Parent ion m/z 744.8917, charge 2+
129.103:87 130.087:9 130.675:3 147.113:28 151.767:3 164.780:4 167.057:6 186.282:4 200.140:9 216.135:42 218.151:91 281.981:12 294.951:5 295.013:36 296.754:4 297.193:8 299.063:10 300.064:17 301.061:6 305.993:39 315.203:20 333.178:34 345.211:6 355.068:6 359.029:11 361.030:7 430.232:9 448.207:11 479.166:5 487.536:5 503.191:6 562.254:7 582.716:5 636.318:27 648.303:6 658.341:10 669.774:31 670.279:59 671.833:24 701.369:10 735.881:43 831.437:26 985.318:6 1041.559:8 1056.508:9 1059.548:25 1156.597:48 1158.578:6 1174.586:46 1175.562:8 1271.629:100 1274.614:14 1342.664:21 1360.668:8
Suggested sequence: SKVDLDRLNDDAK (prob. 99%)
Formula: C61H105N19O24
Calculated monoisotopic mass: 1487.7580 Da
Explained intensity: 68%
Cleavages seen: 10 of 12
Protein: Platelet-derived growth factor D (PDGFD, Q9GZP0)
Protein positions: 256-268
Observed mass: 1487.769 Da
Labelled peaks: 129.103 [y1-H2O], 130.087 [y1-NH3], 147.113 [y1], 200.140 [y2-H2O], 216.135 [b2], 218.151 [y2], 297.193 [b3-H2O], 315.203 [b3], 333.178 [y3], 430.232 [b4], 448.207 [y4], 562.254 [y5], 636.318 [b11++], 658.341 [b6], 671.833 [b12++], 701.369 [y12++], 735.881 [parent-H2O++], 831.437 [y7], 1041.559 [b9], 1059.548 [y9], 1156.597 [b10], 1174.586 [y10], 1271.629 [b11], 1342.664 [b12]

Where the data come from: Taxon: Homo sapiens. Protease for the digest: trypsin. Fragmentation was done with HCD.